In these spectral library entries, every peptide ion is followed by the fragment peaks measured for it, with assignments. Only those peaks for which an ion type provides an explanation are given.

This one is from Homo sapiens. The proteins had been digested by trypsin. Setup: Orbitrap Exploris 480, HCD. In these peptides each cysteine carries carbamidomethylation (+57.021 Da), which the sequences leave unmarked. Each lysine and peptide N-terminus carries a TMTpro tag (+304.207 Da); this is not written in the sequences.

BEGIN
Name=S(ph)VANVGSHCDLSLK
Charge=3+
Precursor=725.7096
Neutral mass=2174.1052
#peak_mz,intensity,label
110.071,999,Imm-H
651.436,696,y3
451.320,684,y1
657.315,468,b10-H3PO4++
1039.577,405,y6
658.384,392,b4-H3PO4
564.404,360,y2
901.507,354,b7-H3PO4
879.547,349,y5
764.520,330,y4
473.305,225,b2-H3PO4
814.476,216,b6-H3PO4
757.455,206,b5-H3PO4
693.051,186,prec-H3PO4+++
756.363,172,b4
544.342,153,b3-H3PO4
305.215,147,tag ion
981.473,136,b7-H2O
588.823,133,y7++
706.303,122,b10++
1320.694,113,y9
413.125,100,internal HCD
713.857,88,b11-H3PO4++
599.803,88,b9-H3PO4++
519.786,82,b8-H3PO4++
276.065,82,internal CD
1176.642,77,y7
642.320,74,b3
298.097,70,internal HC
225.098,69,internal SH
197.103,66,internal SH-CO
855.432,56,b5
912.450,52,b6
660.849,51,y9++
END
Posterior probability: 0.99

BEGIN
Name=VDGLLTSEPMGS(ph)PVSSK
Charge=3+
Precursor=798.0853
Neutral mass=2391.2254
#peak_mz,intensity,label
689.415,999,b4
625.384,973,y3
802.500,538,b5
451.320,433,y1
821.505,395,y5
588.324,370,y9-H3PO4++
538.352,369,y2
1119.622,361,b8
576.331,325,b3
519.310,265,b2
724.452,234,y4
947.549,229,y7-H3PO4
1175.642,204,y9-H3PO4
903.548,194,b6
1101.609,179,b8-H2O
474.278,179,y7-H3PO4++
661.419,176,a4
404.283,164,b1
169.134,160,internal PV-CO
201.106,152,internal PM-CO
972.570,140,b7-H2O
305.215,134,tag ion
885.536,126,b6-H2O
637.313,111,y9++
197.128,96,internal PV
990.581,93,b7
229.101,83,internal PM
445.767,80,y6-H3PO4++
890.531,66,y6-H3PO4
774.503,64,a5
1078.591,58,y8-H3PO4
411.257,53,y5++
END
Posterior probability: 0.99